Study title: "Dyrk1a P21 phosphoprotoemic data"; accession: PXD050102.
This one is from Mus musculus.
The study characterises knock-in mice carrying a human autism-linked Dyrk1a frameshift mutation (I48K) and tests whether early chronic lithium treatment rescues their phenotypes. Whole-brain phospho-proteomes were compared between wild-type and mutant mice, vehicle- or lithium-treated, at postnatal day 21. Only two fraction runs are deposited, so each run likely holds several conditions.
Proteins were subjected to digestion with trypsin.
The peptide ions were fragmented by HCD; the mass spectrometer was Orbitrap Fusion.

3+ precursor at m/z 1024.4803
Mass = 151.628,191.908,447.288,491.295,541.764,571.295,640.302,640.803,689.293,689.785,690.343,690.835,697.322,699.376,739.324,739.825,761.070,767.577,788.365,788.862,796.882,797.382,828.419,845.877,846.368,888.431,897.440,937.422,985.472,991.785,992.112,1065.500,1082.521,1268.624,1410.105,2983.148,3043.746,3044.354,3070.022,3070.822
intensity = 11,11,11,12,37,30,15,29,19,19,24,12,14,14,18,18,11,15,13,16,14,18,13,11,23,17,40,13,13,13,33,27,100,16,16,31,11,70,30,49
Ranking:
1. [TMTpro]-AAHDES[Phospho]PGNNVVDISVPPTTDGQRPN (prob. 0.90)
Calculated monoisotopic mass: 3070.4318 Da
Matched intensity: 46%
Backbone bonds with an ion: 10 of 25
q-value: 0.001
Protein match: Ras-related protein Rab-11B (Rab11b, P46638)
Residues: 185-210
Species: Mus musculus
Observed mass: 3070.419 Da
Cleavage: one end was not made by the enzyme
Residues the ladder does not order: A1-A2, H3-D4, S6-N10, S15-V16, P18-D21, G22-N26
Fragment ions: y(5) (571.30), y(9) (985.47), y(10) (1082.52), y(10)^2 (541.76), y(12) (1268.62), b(2) (447.29), b(4) (699.38), b(5) (828.42), b(10)^2 (689.29), b(12)^2 (788.37), b(13)^2 (845.88), y(10)-17 (1065.50), b(6)-98 (897.44), b(10)-98^2 (640.30), b(13)-98^2 (796.88), b(15)-17^2 (937.42), b(12)^2+i (788.86), b(13)-98^2+i (797.38)